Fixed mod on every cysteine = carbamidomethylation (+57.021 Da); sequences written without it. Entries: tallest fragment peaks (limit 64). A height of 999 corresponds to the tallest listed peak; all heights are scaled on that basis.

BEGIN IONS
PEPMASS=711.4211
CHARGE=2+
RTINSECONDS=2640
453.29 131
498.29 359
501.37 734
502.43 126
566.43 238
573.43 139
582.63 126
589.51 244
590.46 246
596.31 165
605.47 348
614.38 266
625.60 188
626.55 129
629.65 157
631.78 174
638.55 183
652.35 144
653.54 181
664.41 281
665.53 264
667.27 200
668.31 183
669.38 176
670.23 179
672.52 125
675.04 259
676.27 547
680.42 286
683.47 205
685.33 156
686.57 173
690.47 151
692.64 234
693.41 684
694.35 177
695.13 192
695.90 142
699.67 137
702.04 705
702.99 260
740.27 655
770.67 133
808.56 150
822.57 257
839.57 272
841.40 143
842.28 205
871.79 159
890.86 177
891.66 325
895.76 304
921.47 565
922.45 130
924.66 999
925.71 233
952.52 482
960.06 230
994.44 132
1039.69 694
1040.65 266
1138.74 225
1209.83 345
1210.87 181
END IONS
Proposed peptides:
1. VIAVDPNVIPLGSK (90%)
PTMs: none
Theoretical neutral mass: 1420.8290 Da
Error: -0.9 ppm
Intensity explained: 37%
Cleavages seen: 6 of 13
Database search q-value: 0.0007
Measured neutral mass: 1420.828 Da
Order taken from the database: V1-I2, P6-V8, P10-K14
Marked peaks: 501.37 y5; 614.38 y6; 924.66 y9; 1039.69 y10; 1138.74 y11; 1209.83 y12; 605.47 y12(2+); 498.29 b5; 808.56 b8; 921.47 b9; 702.04 precursor-H2O(2+); 502.43 y5 iso1; 922.45 b9 iso1; 925.71 y9 iso1; 1040.65 y10 iso1; 1210.87 y12 iso1

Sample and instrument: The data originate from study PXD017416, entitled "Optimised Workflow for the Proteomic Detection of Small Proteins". The analysed material came from Bacillus subtilis subsp. subtilis str. 168. The protease here was trypsin. The technique used to fragment the peptides was CID. Fragment masses are of low resolution, good to about 0.5 m/z.